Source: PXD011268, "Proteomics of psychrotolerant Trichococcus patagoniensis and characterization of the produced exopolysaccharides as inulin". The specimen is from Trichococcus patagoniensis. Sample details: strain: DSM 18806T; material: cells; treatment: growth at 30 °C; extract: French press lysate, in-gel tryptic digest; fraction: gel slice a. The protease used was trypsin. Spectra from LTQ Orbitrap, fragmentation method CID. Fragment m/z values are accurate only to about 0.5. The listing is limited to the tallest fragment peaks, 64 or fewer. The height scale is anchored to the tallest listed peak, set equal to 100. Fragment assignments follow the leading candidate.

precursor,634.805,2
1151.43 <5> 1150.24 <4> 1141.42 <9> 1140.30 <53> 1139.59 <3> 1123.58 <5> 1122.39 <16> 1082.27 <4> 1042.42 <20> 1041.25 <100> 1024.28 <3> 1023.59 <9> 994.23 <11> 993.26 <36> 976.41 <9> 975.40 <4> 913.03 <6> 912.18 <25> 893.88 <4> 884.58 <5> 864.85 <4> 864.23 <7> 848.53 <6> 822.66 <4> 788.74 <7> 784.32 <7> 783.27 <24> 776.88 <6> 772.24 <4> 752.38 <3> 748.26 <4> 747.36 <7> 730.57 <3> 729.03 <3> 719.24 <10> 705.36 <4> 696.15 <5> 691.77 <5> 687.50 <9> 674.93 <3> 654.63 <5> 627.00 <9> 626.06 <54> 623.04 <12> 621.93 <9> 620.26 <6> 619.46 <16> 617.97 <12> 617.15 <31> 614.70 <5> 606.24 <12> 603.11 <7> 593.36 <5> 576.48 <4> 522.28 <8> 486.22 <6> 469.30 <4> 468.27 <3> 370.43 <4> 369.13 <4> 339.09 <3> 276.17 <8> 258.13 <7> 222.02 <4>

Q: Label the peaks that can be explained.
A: 1041.25 (y8); 626.06 (prec-H2O(2+)); 1140.30 (y9); 993.26 (b8); 912.18 (y7); 783.27 (y6); 1042.42 (y8 isotope); 1122.39 (b9); 994.23 (b8 isotope); 719.24 (b6-NH3); 1141.42 (y9 isotope); 276.17 (y2); 784.32 (y6 isotope); 864.23 (b7); 913.03 (y7 isotope); 486.22 (b4); 1123.58 (b9 isotope); 696.15 (y5); 975.40 (b8-H2O); 339.09 (b3-H2O); 1024.28 (y8-NH3)

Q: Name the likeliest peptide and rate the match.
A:
* KVEESYQEEK, probability 0.99